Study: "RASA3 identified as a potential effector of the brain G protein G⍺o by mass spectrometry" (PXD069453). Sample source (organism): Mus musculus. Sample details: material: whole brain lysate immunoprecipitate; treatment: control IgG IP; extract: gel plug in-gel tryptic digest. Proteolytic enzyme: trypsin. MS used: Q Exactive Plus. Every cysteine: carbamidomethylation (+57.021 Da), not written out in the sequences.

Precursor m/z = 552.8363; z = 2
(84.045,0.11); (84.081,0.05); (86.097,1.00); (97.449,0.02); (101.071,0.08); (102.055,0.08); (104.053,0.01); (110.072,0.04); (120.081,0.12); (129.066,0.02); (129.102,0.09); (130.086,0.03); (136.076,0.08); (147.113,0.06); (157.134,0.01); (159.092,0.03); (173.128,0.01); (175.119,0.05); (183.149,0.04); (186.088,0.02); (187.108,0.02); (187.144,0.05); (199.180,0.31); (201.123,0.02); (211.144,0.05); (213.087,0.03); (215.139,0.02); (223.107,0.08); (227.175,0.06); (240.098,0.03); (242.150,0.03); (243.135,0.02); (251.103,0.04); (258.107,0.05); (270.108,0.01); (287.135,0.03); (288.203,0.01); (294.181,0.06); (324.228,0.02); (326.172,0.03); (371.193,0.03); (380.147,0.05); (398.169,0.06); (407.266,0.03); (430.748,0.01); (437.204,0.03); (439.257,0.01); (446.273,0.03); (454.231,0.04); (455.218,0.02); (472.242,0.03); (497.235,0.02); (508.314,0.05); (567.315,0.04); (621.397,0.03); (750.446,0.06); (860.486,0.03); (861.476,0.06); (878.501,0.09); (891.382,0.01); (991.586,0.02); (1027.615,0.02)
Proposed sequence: IIQELTIFK - 99%
Modifications: none
Chemical formula: C53H89N11O14
Calculated monoisotopic mass: 1103.6590 Da
Precursor mass error: -0.9 ppm
Cleavages seen: 8 of 8
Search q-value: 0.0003
Protein match: Sacsin (Sacs, Q9JLC8)
Position in protein: 922-930
Species: Mus musculus
Observed mass: 1103.658 Da
Labelled peaks: 84.045 immonium E-H2O, 84.081 immonium K-NH3, 86.097 immonium L/I, 101.071 immonium Q, 102.055 immonium E, 120.081 immonium F, 129.102 y1-H2O, 130.086 y1-NH3, 147.113 y1, 187.144 int. LT-CO, 199.180 a2, 215.139 int. LT, 227.175 b2, 240.098 int. QE-H2O, 242.150 int. IQ, 243.135 int. EL, 258.107 int. QE, 294.181 y2, 371.193 int. IQE, 407.266 y3, 430.748 y7-H2O^2, 472.242 int. QELT, 508.314 y4, 621.397 y5, 750.446 y6, 860.486 y7-H2O, 861.476 y7-NH3, 878.501 y7, 991.586 y8